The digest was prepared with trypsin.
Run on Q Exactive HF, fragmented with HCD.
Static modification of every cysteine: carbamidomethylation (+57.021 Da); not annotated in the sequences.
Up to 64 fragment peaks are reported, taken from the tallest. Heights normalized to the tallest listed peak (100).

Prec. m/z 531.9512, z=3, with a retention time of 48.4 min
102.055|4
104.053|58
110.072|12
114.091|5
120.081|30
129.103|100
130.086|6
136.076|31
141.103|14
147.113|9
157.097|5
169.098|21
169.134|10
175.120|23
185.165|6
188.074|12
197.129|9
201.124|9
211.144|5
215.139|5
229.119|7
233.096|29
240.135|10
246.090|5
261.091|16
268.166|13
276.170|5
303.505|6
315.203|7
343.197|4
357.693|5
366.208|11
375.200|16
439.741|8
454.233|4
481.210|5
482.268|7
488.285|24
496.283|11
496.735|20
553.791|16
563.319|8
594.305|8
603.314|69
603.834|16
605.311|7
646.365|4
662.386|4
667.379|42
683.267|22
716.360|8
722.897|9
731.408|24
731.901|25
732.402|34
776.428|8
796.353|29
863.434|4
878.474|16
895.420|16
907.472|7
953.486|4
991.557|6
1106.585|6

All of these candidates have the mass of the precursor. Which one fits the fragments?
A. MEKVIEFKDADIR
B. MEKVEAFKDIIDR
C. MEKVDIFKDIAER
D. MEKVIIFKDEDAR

C fits best. Count of matched b and y ions: 6 for A, 6 for B, 17 for C and 6 for D.

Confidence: 0.99
Peak identities: 102.055 is E immonium, 104.053 is M immonium, 120.081 is F immonium, 175.120 is y1, 201.124 is int. DI-28, 229.119 is int. DI, 233.096 is a2, 261.091 is b2, 276.170 is int. FK, 343.197 is int. KVD, 357.693 is y6-17^2+, 366.208 is y6^2+, 375.200 is y3, 439.741 is y7^2+, 488.285 is y4, 496.283 is y8^2+, 553.791 is b9^2+, 603.314 is y5, 667.379 is y11^2+, 716.360 is b6, 722.897 is y12-18^2+, 731.408 is y6, 731.901 is y12^2+, 732.402 is y12^2+ M+1, 863.434 is b7, 878.474 is y7, 991.557 is y8, 1106.585 is y9